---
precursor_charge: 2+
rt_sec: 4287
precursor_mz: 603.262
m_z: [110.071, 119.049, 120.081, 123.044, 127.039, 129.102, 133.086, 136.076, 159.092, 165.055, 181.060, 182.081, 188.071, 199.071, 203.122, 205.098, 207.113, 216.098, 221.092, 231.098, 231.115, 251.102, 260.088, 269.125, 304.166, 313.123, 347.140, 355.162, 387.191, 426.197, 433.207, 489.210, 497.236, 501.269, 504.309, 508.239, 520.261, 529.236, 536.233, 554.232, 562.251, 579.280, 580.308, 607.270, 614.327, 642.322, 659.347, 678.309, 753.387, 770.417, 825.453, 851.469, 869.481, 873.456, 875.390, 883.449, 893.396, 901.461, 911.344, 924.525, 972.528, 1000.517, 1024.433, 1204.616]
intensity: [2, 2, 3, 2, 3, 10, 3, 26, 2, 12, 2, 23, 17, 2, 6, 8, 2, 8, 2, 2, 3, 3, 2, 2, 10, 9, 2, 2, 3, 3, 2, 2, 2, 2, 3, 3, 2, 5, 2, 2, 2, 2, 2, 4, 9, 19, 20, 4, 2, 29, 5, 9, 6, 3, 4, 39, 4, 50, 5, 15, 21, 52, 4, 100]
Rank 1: YSDGLAASQMY
P(correct): 90%
Cleavages seen: 6 of 10 | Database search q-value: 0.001 | Protein match: Pre-B-cell leukemia transcription factor 1 (PBX1, P40424) | Location: 384-394 | Organism: Homo sapiens | Observed mass: 1204.509 Da
Peak identities: 136.08 is imm. Y | 182.08 is y1 | 251.10 is b2 | 313.12 is y2 | 508.24 is a5 | 536.23 is b5 | 607.27 is b6 | 678.31 is b7 | 875.39 is b9-H2O | 893.40 is b9 | 1024.43 is b10

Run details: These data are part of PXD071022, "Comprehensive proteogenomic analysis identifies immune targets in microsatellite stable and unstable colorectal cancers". The biological source of the sample is Homo sapiens. Conditions of this sample: material: primary tumor tissue (colon); clinical group: colorectal signet ring cell carcinoma; extract: HLA class I peptides (W6/32 immunoprecipitation). The spectra come from peptides that were not subjected to protease digestion. Mass spectrometer used: Orbitrap Ascend.